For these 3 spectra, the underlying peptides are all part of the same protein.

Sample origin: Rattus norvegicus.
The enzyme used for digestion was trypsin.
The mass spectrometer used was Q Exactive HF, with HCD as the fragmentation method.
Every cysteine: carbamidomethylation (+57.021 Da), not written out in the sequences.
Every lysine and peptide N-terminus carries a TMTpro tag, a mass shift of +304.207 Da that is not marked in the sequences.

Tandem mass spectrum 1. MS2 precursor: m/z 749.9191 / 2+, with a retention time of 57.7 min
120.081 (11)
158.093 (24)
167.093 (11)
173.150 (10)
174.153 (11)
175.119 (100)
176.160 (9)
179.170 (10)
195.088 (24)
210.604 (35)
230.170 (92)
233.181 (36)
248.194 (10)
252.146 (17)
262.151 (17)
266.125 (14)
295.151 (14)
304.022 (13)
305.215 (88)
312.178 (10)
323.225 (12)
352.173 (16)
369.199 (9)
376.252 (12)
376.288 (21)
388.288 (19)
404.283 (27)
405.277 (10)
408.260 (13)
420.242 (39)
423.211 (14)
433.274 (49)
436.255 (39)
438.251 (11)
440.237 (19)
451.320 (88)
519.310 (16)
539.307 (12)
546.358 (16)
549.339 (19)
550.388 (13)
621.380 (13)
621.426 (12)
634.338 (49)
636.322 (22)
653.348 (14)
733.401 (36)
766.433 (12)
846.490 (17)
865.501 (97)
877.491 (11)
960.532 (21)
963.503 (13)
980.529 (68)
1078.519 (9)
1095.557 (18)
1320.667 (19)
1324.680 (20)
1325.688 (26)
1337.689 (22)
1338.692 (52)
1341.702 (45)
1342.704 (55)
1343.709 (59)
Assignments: 175.119 y1, 312.178 y2, 369.199 y3, 440.237 y4, 539.307 y5, 653.348 y6, 766.433 y7, 865.501 y8, 980.529 y9, 1095.557 y10, 404.283 b1, 519.310 b2, 634.338 b3, 733.401 b4, 846.490 b5, 960.532 b6, 158.093 y1-NH3, 295.151 y2-NH3, 352.173 y3-NH3, 423.211 y4-NH3, 636.322 y6-NH3, 963.503 y9-NH3, 1078.519 y10-NH3, 376.288 a1, 266.125 internal AGH, 305.215 tag ion
Leading candidate: VDDVINVAGHR - secure

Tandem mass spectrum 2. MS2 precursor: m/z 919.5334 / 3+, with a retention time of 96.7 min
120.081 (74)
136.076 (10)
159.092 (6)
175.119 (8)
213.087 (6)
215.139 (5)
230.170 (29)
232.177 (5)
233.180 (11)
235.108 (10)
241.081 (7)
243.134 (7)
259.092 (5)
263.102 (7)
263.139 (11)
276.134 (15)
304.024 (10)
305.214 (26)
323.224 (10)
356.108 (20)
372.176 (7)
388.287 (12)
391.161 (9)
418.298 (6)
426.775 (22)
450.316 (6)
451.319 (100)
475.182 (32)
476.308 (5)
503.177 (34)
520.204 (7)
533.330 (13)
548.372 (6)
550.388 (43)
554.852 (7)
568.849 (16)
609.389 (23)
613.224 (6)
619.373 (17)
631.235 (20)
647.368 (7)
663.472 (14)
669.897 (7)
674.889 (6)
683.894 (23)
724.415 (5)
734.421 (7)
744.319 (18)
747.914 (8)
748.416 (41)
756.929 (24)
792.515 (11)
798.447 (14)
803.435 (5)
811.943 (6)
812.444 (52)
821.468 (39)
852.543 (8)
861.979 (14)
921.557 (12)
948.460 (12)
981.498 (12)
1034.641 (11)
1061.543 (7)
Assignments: 451.319 y1, 550.388 y2, 663.472 y3, 792.515 y4, 921.557 y5, 1034.641 y6, 852.543 b2, 426.775 b2 2+, 476.308 b3 2+, 533.330 b4 2+, 568.849 b5 2+, 619.373 b6 2+, 683.894 b7 2+, 748.416 b8 2+, 812.444 b9 2+, 861.979 b10 2+, 674.889 b7-H2O 2+, 803.435 b9-H2O 2+, 372.176 internal LEE, 305.214 tag ion
Leading candidate: KDVNATEEQVLEEIVK - secure

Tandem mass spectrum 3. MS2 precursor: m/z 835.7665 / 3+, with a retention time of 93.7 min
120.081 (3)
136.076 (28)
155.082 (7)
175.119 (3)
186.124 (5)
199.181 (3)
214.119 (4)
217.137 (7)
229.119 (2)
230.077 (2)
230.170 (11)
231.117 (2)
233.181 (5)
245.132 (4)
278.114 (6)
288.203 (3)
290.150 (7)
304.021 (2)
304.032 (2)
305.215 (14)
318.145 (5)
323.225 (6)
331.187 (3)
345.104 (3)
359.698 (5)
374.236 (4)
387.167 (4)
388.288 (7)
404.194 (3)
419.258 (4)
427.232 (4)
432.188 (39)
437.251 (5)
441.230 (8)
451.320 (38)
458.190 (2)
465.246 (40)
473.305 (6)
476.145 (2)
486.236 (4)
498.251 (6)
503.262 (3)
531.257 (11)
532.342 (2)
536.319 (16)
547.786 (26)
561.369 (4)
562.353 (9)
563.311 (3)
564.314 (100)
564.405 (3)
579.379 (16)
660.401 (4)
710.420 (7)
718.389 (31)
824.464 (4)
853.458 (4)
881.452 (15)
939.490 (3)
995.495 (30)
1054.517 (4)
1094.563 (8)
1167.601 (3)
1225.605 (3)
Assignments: 451.320 y1, 579.379 y2, 710.420 y3, 824.464 y4, 939.490 y5, 1054.517 y6, 1167.601 y7, 465.246 b1, 564.314 b2, 718.389 b4, 881.452 b5, 995.495 b6, 1094.563 b7, 1225.605 b8, 561.369 y2-H2O, 562.353 y2-NH3, 437.251 a1, 536.319 a2, 853.458 a5, 155.082 internal PG, 186.124 internal NV-CO, 214.119 internal NV, 217.137 internal MI-CO, 229.119 internal LD, 230.077 internal DN, 231.117 internal VM, 245.132 internal MI, 278.114 internal YN, 318.145 internal PGY, 345.104 internal DDN, 432.188 internal PGYN, 458.190 internal LDDN, 476.145 internal DDNM, 531.257 internal PGYNV, 136.076 imm Y, 305.215 tag ion
Leading candidate: CVPGYNVMILDDNMQK - secure

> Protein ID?
Acyl-CoA synthetase short-chain family member 3, mitochondrial (Acss3, A0A0G2K047).

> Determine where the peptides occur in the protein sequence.
CVPGYNVMILDDNMQK (474-489), VDDVINVAGHR (551-561), KDVNATEEQVLEEIVK (602-617).

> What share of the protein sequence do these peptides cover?
43 out of 683 residues (6%).